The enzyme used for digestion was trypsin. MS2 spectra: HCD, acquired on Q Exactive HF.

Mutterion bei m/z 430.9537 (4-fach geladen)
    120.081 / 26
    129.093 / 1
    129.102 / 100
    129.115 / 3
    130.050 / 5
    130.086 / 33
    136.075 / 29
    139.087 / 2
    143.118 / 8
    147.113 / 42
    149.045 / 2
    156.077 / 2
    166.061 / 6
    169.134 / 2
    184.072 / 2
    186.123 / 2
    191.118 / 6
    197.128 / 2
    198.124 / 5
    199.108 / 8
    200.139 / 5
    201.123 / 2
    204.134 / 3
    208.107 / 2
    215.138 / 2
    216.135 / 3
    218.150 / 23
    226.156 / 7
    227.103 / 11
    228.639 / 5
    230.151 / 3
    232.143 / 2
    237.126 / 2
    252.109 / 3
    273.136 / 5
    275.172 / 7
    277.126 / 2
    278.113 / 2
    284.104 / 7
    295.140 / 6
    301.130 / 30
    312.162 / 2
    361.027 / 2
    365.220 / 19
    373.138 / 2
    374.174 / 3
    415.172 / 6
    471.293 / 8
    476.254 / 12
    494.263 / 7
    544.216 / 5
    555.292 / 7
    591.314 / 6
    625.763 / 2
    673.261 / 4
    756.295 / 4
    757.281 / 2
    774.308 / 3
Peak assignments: 147.113 y1 +K, 218.150 y2 +A, 365.220 y3 +F, 494.263 y4 +E, 591.314 y5 +P, 301.130 b2 +YH, 415.172 b3 +N, 544.216 b4 +E, 673.261 b5 +E, 774.308 b6 +T, 129.102 y1-H2O, 130.086 y1-NH3, 200.139 y2-H2O, 201.123 y2-NH3, 476.254 y4-H2O, 756.295 b6-H2O, 757.281 b6-NH3, 273.136 a2, 199.108 int. PE-CO, 227.103 int. PE, 230.151 int. TK, 252.109 int. HN, 373.138 int. NEE, 374.174 int. PEF, 120.081 imm(F), 136.075 imm(Y)
Interpretation: YHNEETKNNPEFAK - 99%
Modifications: none
Intensity explained: 77%
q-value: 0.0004
Measured neutral mass: 1719.786 Da
Residues whose order the peaks leave open: Y1-H2, K7-N9